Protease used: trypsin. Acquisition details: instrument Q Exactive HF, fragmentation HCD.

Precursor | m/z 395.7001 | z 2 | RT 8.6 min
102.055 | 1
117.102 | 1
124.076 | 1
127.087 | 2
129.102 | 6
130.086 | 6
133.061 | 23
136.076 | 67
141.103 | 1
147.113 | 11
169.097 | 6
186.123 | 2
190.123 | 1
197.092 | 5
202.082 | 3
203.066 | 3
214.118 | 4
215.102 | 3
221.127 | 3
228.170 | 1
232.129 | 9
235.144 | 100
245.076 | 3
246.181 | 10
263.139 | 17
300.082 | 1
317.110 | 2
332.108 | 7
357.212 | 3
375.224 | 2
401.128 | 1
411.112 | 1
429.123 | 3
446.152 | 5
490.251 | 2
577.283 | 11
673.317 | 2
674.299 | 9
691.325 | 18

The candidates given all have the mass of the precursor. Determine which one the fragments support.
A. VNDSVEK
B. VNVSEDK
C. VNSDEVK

C, i.e. VNSDEVK. The number of matched b and y ions is 5 for A, 4 for B and 7 for C.

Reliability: 99%
Fragment annotation:
102.055 imm(E)
129.102 y1-H2O
130.086 y1-NH3
147.113 y1
186.123 a2
197.092 b2-NH3
214.118 b2
228.170 y2-H2O
246.181 y2
317.110 internal-NSD
332.108 internal-SDE
357.212 y3-H2O
375.224 y3
446.152 internal-NSDE
490.251 y4
577.283 y5
673.317 y6-H2O
674.299 y6-NH3
691.325 y6